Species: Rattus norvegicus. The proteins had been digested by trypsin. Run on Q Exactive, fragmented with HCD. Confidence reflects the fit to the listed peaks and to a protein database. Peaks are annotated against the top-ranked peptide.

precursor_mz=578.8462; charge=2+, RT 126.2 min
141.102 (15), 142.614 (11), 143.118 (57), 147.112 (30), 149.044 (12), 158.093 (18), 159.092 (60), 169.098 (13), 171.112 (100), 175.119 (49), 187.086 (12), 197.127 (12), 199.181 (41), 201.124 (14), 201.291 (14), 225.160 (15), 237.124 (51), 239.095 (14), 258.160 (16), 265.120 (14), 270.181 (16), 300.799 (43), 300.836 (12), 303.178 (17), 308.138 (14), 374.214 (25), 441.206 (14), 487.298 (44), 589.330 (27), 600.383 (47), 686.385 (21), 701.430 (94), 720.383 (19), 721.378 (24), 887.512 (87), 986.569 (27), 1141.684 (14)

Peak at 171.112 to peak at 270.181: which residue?
The step is 99.069; valine (V) has residue mass 99.068 and matches it.

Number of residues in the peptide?
Peptide length = 11 residues.

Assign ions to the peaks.
y(1) 175.12, y(3) 303.18, y(4) 374.21, y(5) 487.30, y(6) 600.38, y(7) 701.43, y(8) 887.51, y(9) 986.57, b(2) 171.11, b(3) 270.18, y(1)-NH3 158.09, a(2) 143.12, immonium W 159.09

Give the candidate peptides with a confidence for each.
VAVWTILAAGR
Probability correct: 99%
Lower-ranked matches: nothing close

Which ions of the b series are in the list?
b2 and b3.

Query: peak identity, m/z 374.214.
m/z 374.214 represents y(4), namely the last 4 residues (AAGR), charge 1+.